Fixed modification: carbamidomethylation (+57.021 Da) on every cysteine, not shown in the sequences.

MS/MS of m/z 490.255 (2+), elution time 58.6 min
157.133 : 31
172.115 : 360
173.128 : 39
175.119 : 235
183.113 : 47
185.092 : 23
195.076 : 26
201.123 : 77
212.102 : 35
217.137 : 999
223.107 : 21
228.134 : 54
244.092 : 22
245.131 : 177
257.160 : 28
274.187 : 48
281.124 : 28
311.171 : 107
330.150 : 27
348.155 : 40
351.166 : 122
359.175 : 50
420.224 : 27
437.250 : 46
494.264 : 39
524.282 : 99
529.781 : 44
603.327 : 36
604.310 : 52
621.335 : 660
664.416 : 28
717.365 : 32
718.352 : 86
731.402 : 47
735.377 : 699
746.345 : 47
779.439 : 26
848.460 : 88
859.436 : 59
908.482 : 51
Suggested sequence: MINPSYVR [very strong]
Modifications: none
Elemental formula: C43H70N12O12S
Matched intensity: 76%
Species: Ruegeria pomeroyi
Observed mass: 978.495 Da
Explained peaks:
  175.119 y1
  185.092 int(PS)
  212.102 int(NP)
  217.137 a2
  228.134 int(IN)
  245.131 b2
  257.160 y2-NH3
  274.187 y2
  311.171 y5^2+
  348.155 int(PSY)
  359.175 b3
  420.224 y3-NH3
  437.250 y3
  524.282 y4
  603.327 y5-H2O
  604.310 y5-NH3
  621.335 y5
  717.365 y6-H2O
  718.352 y6-NH3
  735.377 y6
  848.460 y7

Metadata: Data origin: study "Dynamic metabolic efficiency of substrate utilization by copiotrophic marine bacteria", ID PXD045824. The study covers Alteromonas macleodii and Ruegeria pomeroyi DSS-3. Sample conditions: strain: DSS-3; material: cells; medium: acetate. The digestion used trypsin. Note that the instrument was Orbitrap Fusion.